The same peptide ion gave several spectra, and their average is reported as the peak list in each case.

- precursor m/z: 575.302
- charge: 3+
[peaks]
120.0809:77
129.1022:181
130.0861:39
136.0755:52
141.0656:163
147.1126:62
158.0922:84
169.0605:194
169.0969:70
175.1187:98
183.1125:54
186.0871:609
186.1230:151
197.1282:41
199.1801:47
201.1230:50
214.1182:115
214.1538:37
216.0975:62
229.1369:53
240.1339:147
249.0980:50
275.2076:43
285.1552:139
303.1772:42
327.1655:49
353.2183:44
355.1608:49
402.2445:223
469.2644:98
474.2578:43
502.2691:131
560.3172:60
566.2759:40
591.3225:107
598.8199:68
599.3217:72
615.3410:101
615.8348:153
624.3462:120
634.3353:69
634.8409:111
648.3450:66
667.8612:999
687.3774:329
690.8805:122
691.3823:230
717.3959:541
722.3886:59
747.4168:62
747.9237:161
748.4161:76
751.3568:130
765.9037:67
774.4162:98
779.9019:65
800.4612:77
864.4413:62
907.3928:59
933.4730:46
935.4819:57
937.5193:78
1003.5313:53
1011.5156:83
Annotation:
175.1187 y1+
303.1772 y3+
402.2445 y4+
687.3774 y7+
800.4612 y8+
937.5193 y9+
469.2644 y9++
186.0871 b2+
285.1552 b3+
169.0605 b2-NH3+
355.1608 b4-NH3+
158.0922 a2+
186.1230 int NV-CO
214.1182 int NV
216.0975 int SQ
Possible sequences:
#1 ANVSQVM[Carbamidomethyl]HIIGDVAGR, 98%
Calculated monoisotopic mass: 1722.8835 Da
Cleavages seen: 8 of 15
From protein: Ribose-phosphate pyrophosphokinase (prs, P0A717)
Location: 199-214
Organism: Escherichia coli
Stretches of unproven order: A1-N2, S4-M7, I10-D12, A14-G15

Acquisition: Sample species: Escherichia coli. Frag. method: HCD.